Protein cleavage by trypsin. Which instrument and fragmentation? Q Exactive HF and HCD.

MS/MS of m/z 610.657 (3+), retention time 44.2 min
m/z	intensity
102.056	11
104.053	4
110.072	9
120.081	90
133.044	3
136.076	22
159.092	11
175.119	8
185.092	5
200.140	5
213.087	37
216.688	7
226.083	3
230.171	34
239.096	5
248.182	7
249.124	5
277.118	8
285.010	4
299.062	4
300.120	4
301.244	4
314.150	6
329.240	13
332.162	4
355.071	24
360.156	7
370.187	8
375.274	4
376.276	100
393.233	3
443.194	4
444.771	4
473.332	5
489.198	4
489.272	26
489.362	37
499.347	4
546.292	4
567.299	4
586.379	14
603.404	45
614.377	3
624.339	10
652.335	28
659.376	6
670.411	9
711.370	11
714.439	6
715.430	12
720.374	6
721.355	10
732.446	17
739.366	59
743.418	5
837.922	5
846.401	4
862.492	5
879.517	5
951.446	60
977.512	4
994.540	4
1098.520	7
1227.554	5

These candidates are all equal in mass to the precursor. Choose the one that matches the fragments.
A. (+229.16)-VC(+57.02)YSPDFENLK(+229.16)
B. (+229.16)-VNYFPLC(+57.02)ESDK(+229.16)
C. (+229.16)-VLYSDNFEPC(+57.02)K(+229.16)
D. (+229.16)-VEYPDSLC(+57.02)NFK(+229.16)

(A)
Counting the matched b and y ions gives 13 for A, 2 for B, 2 for C and 2 for D.

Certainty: 0.99
Assignments:
- immonium E, 102.056
- immonium F, 120.081
- immonium C(cam), 133.044
- immonium Y, 136.076
- internal-SP, 185.092
- internal-PD, 213.087
- tag ion, 230.171
- internal-FE-CO, 249.124
- internal-FE, 277.118
- internal-SPD, 300.120
- a1, 301.244
- b1, 329.240
- internal-PDF, 360.156
- y1, 376.276
- internal-PDFE, 489.198
- b2, 489.272
- y2, 489.362
- y3-NH3, 586.379
- y3, 603.404
- a3, 624.339
- b3, 652.335
- a4, 711.370
- y4-H2O, 714.439
- b4-H2O, 721.355
- y4, 732.446
- b4, 739.366
- y5-NH3, 862.492
- y5, 879.517
- b6, 951.446
- y6-NH3, 977.512
- y6, 994.540
- b7, 1098.520
- b8, 1227.554